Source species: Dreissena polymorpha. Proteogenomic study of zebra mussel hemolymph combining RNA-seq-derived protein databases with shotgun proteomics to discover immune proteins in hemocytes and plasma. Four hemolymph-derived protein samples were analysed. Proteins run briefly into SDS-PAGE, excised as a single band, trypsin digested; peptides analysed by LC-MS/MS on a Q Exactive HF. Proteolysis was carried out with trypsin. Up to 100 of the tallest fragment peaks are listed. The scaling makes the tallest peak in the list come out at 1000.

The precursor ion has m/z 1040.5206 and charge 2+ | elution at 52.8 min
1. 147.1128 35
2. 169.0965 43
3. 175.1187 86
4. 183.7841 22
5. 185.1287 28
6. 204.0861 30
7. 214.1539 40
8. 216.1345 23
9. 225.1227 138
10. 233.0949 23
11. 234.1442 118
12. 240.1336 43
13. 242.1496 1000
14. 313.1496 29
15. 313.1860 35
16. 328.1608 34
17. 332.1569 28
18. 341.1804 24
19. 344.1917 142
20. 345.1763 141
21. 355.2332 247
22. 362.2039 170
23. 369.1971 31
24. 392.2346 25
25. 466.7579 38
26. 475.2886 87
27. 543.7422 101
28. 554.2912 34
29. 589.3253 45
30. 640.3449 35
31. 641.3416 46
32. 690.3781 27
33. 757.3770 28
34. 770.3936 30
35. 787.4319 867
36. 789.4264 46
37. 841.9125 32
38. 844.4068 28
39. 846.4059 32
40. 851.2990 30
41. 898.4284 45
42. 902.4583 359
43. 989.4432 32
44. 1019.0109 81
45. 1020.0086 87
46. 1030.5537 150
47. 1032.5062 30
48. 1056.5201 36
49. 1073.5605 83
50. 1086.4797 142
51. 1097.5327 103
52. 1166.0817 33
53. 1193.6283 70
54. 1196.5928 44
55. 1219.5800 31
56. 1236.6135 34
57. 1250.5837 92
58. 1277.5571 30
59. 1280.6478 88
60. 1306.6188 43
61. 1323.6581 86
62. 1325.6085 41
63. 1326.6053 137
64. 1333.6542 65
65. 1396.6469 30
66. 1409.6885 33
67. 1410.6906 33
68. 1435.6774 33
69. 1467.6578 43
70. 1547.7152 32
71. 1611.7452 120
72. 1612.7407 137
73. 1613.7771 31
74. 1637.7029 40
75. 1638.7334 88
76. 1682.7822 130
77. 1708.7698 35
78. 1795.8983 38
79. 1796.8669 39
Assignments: nothing assigned
Likeliest peptide: unknown
Observed mass: 2079.027 Da